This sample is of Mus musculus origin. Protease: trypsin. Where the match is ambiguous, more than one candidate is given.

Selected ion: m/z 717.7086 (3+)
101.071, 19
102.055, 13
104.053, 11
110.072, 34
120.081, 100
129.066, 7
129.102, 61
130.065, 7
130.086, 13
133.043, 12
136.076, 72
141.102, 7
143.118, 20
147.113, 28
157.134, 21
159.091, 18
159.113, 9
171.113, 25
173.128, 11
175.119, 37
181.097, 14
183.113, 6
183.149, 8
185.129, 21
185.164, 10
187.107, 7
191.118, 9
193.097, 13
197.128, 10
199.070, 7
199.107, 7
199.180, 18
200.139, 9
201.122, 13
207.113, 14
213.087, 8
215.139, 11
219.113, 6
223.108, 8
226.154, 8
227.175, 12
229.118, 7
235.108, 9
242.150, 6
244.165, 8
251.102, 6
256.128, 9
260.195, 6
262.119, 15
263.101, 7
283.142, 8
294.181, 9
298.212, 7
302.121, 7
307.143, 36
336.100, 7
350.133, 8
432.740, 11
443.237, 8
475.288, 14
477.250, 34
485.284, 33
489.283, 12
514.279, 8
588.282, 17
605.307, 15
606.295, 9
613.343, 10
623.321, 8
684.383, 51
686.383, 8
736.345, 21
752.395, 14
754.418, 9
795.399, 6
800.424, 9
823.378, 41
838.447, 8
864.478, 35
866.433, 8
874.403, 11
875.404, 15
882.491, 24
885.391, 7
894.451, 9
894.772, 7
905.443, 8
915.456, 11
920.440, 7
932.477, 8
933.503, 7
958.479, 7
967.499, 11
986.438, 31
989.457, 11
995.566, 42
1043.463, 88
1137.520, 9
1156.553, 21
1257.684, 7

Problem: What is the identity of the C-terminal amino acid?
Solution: Lysine (K).

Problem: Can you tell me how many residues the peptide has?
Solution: Its length is 20 residues.

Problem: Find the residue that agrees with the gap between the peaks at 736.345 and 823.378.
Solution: The match is serine (S): gap 87.033, residue mass 87.032.

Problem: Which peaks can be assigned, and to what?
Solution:
y1 +K	147.113
y2 +C[Carbamidomethyl]	307.143
y4 +GL	477.250
y5 +Q	605.307
y6 +M	736.345
y7 +S	823.378
y8 +Y	986.438
y9 +G	1043.463
y10 +I	1156.553
b2 +GL	171.113
b3 +A	242.150
b6 +KGW	613.343
b7 +A	684.383
b9 +PT	882.491
b10 +L	995.566
y1-H2O	129.102
y1-NH3	130.086
y5-NH3	588.282
b9-H2O	864.478
b9-H2O++	432.740
b10-H2O++	489.283
a2	143.118
int. LA-CO	157.134
int. PT-H2O	181.097
int. LA	185.129
int. TL-H2O	197.128
int. PT	199.107
int. LI-CO	199.180
int. AK	200.139
int. TL	215.139
int. YS-CO	223.108
int. LI	227.175
int. YS	251.102
int. AKGW	443.237
Imm-Q	101.071
Imm-M	104.053
Imm-C(cam)	133.043
Imm-Y	136.076
Imm-W	159.091

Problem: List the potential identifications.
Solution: GLAKGWAPTLIGYSMQGLC[Carbamidomethyl]K
ID confidence: very high

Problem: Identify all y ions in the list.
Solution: y1, y2, y4, y5, y6, y7, y8, y9 and y10.

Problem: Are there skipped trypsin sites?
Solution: 1 (after K4).

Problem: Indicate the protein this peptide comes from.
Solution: Solute carrier family 25 member 3 (Slc25a3, Q8VEM8), residues 113 to 132.

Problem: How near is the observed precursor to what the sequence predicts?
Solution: By calculation the m/z is 717.7078, which means an error of +1.1 ppm.